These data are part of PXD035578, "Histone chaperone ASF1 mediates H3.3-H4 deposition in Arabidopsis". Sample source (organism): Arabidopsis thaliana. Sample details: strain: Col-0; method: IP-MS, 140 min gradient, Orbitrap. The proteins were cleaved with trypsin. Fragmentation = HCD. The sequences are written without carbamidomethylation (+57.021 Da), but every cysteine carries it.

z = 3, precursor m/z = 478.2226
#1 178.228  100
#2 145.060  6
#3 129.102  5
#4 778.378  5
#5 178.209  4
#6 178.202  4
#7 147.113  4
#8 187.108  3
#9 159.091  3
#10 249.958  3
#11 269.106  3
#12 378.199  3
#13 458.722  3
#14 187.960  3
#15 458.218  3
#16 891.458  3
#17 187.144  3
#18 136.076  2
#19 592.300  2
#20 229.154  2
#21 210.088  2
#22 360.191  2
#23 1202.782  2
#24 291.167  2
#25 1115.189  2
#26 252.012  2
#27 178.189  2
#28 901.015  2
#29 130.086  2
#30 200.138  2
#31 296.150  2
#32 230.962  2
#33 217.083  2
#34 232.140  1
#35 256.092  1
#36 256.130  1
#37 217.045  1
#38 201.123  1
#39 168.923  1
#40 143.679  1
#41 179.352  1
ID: DGTIMHWDVSSGK (very high, 99%)
Formula: C61H93N17O21S
Calculated mass: 1431.6453 Da
Mass error: +0.5 ppm
Matched intensity: 22%
Peak labels: [(129.102, "y1-H2O+"), (130.086, "y1-NH3+"), (145.060, "a2+"), (147.113, "y1+"), (159.091, "immonium W"), (187.108, "y2-NH3+"), (256.092, "b3-H2O+"), (291.167, "y3+"), (360.191, "y4-H2O+"), (378.199, "y4+"), (458.218, "y8++"), (458.722, "y8++ iso1"), (592.300, "y6+"), (778.378, "y7+")]